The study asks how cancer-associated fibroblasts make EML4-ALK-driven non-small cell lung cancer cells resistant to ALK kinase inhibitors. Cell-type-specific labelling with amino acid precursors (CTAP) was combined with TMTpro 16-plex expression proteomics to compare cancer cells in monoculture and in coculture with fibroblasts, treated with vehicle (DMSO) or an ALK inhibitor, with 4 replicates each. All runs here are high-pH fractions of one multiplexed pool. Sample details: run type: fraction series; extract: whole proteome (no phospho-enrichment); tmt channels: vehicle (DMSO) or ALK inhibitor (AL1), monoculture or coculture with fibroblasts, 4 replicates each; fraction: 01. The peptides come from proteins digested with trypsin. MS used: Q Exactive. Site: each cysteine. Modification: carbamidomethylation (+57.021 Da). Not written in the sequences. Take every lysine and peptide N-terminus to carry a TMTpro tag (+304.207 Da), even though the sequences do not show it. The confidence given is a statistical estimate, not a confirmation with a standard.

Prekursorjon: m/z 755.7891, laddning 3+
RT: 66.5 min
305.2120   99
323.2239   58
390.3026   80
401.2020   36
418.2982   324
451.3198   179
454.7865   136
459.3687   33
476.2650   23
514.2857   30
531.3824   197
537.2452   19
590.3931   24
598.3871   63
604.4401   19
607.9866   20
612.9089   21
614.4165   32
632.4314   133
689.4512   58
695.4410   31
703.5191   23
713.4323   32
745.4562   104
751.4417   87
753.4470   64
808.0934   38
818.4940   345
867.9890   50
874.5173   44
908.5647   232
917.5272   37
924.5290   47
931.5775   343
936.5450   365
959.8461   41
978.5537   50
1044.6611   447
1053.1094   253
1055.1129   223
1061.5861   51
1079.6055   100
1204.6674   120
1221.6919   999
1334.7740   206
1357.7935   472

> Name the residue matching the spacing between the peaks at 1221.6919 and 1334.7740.
Gap of 113.0821 observed, consistent with residue mass 113.0841 for leucine or isoleucine (L/I).

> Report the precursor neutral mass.
2264.345 Da, which is the difference m/z − 1.00728 multiplied by 3.

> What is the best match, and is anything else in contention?
LLTGELLPTDGMIRK
Probability: 0.99

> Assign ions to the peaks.
* 305.2120 = whole tag
* 390.3026 = a1
* 401.2020 = LTGE internal
* 418.2982 = b1
* 451.3198 = y1
* 454.7865 = y5 2+
* 531.3824 = b2
* 590.3931 = y2-NH3
* 604.4401 = a3
* 614.4165 = b3-H2O
* 632.4314 = b3
* 689.4512 = b4
* 818.4940 = b5
* 867.9890 = y13 2+
* 908.5647 = y5
* 924.5290 = y14 2+
* 931.5775 = b6
* 1044.6611 = b7
* 1204.6674 = y8-NH3
* 1221.6919 = y8
* 1334.7740 = y9
* 1357.7935 = b10

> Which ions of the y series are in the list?
y1, y5, y8, y9, y13 and y14.